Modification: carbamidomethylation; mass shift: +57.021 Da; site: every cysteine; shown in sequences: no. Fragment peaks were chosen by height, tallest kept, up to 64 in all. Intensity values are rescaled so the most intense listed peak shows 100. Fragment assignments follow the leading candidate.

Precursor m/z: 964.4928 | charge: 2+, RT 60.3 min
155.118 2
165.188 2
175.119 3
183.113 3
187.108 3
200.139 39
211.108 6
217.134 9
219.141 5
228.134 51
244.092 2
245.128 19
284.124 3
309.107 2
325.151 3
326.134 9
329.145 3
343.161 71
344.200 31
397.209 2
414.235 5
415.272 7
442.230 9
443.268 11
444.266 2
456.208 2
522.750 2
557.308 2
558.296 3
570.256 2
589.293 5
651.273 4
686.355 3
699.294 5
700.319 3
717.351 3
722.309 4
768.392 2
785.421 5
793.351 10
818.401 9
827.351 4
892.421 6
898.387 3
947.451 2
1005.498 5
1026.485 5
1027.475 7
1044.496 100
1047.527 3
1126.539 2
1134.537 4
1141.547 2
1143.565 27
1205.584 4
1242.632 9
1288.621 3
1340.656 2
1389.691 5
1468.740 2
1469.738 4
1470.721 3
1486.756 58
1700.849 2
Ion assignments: y5 (589.293), y6 +Q (717.351), y7 +T (818.401), y8 +E (947.451), y9 +P (1044.496), y9^2+ (522.750), y10 +V (1143.565), y11 +V (1242.632), y12 +F (1389.691), y13 +P (1486.756), y15 +DV (1700.849), b2 +NI (228.134), b3 +D (343.161), b4 +V (442.230), b6 +PF (686.355), b7 +V (785.421), y9-18 (1026.485), y9-17 (1027.475), y10-17 (1126.539), y13-18 (1468.740), y13-17 (1469.738), b2-17 (211.108), b3-18 (325.151), b3-17 (326.134), b7-17 (768.392), a2 (200.139), a4 (414.235), internal PF-28 (217.134), internal NE (244.092), internal PF (245.128), internal EQA (329.145), internal VPF (344.200), internal VPFV (443.268), internal PETQ (456.208), internal PETQN (570.256), internal PETQNE (699.294)
Rank 1: NIDVPFVVPETQNEQAK
ID confidence: high, 99%
Other candidates: none found
Theoretical neutral mass: 1926.9687 Da; Precursor mass error: +1.2 ppm; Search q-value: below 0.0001; Organism: Drosophila melanogaster; Order not shown by the fragments: N1-I2, N13-K17

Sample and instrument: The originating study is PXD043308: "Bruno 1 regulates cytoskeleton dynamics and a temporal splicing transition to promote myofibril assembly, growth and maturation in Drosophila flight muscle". Sample organism: Drosophila melanogaster. Experimental condition: material: flight muscle. The protease used was trypsin. The spectra come from Q Exactive HF, and fragmentation was by HCD.